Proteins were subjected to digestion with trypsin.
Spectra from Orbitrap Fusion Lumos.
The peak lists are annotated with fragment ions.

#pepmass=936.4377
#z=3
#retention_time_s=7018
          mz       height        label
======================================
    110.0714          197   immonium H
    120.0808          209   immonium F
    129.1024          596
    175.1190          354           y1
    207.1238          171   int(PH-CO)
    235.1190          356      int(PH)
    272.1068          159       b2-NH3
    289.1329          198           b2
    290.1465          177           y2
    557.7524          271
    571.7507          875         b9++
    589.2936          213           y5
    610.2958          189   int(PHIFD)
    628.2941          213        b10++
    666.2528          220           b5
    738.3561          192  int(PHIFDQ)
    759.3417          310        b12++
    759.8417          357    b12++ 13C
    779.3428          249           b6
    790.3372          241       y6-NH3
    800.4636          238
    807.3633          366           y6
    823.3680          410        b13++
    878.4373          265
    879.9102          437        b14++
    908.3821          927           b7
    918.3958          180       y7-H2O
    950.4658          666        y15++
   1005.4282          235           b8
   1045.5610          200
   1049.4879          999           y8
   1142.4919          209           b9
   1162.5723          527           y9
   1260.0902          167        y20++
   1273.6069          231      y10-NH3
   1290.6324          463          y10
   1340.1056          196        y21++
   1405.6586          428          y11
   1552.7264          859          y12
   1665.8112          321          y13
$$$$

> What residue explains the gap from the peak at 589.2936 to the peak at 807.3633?
The match is tryptophan (W) with dioxidation: gap 218.0697, residue mass 218.0691.

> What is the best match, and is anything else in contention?
KC(+57.02)FDDIEPHIFDQLIEW(+31.99)GLEDR [0.90]

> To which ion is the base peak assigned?
m/z 1049.4879 is identified as y8, representing the last 8 residues (IEWGLEDR), charge 1+.

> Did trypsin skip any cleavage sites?
Yes, 1; the enzyme did not cut after K1.

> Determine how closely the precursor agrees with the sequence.
The computed m/z is 936.4376; the error is therefore +0.2 ppm.